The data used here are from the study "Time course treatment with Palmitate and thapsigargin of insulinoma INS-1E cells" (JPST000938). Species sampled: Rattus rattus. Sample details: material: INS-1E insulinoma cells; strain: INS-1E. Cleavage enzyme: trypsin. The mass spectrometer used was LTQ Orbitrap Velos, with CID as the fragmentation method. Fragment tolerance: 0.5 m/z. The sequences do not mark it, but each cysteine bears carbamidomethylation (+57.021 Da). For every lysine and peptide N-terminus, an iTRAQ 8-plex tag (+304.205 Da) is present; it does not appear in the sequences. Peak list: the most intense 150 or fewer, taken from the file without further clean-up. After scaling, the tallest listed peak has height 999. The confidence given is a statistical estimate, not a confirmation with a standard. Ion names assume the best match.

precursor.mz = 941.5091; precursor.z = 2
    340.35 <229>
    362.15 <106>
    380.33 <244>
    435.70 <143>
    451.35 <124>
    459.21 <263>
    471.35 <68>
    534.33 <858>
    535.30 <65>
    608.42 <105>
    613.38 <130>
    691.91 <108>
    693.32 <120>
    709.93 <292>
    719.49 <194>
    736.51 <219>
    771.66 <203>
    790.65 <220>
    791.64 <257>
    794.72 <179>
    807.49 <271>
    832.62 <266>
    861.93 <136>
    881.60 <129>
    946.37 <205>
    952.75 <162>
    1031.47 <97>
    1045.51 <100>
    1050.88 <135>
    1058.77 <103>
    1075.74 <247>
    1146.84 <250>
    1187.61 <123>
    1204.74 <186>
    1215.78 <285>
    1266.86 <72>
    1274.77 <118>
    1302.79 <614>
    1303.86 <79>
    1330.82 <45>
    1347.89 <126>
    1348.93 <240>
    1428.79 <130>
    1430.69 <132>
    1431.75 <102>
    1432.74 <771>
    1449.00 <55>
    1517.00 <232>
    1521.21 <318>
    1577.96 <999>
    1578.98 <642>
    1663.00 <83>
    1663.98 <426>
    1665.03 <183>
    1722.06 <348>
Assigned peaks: y1 +K at 451.35; y4 +QVE at 807.49; y6 +NE at 1050.88; y9 +GQI at 1348.93; y11 +GD at 1521.21; b1 +G at 362.15; b3 +GD at 534.33; b5 +GQ at 719.49; b6 +I at 832.62; b7 +N at 946.37; b8 +E at 1075.74; b10 +QV at 1302.79; y4-NH3 at 790.65; y7-NH3 at 1146.84; y9-H2O at 1330.82; b8-NH3 at 1058.77; y8-NH3 or a10 at 1274.77; b3 isotope at 535.30; b10 isotope at 1303.86
Interpretation: GGDGQINEQVEK (confidence 0.99)
Modified residues: only the fixed ones
Theoretical neutral mass: 1881.0053 Da
Precursor mass error: -0.9 ppm
Bond coverage: 8 of 11
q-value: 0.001
Source protein: Peroxisomal membrane protein PEX14 (Pex14, Q642G4)
Location: 351-362
Observed mass: 1881.004 Da
Order taken from the database: G2-D3, G4-Q5, Q9-V10